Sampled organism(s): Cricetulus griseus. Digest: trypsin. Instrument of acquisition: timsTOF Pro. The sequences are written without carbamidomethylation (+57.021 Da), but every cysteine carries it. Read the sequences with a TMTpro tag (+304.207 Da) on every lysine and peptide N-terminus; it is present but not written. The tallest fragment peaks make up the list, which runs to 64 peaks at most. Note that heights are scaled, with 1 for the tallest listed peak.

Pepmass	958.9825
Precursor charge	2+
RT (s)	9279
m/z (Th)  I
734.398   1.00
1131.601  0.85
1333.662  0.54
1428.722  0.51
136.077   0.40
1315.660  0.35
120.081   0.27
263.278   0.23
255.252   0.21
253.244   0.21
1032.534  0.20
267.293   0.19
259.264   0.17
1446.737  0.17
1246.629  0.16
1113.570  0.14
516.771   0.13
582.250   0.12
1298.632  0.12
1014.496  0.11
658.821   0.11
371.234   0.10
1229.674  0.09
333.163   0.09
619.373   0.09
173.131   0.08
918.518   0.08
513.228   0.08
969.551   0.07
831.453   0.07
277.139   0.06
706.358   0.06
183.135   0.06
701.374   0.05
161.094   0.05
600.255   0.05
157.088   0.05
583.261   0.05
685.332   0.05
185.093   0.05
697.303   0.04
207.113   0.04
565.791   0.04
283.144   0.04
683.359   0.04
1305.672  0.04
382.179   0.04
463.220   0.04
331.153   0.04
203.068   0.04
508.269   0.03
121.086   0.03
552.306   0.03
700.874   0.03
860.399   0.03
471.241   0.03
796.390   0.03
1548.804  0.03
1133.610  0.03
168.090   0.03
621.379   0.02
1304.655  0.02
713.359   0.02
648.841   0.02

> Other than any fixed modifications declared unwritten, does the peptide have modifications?
Nope.

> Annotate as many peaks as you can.
m/z 734.398: b4
m/z 1131.601: b8
m/z 1333.662: b10
m/z 1428.722: b11-H2O
m/z 136.077: imm. Y
m/z 1315.660: b10-H2O
m/z 120.081: imm. F
m/z 1032.534: b7
m/z 1446.737: b11
m/z 1246.629: b9
m/z 1113.570: b8-H2O
m/z 619.373: b3
m/z 831.453: b5
m/z 161.094: y2
m/z 185.093: int. PS
m/z 1305.672: a10
m/z 382.179: int. FYA
m/z 463.220: int. DSLF
m/z 203.068: int. DS
m/z 121.086: imm. F isotope

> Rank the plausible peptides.
- SNLDPSNVDSLFYAA	99%

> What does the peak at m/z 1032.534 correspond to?
m/z 1032.534 is labelled b7, which refers to the first 7 residues (SNLDPSN), charge 1+.

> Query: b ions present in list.
b3, b4, b5, b7, b8, b9, b10 and b11.

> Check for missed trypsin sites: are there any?
No, none.

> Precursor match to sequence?
Theoretical m/z = 958.9817, thus error = +0.9 ppm.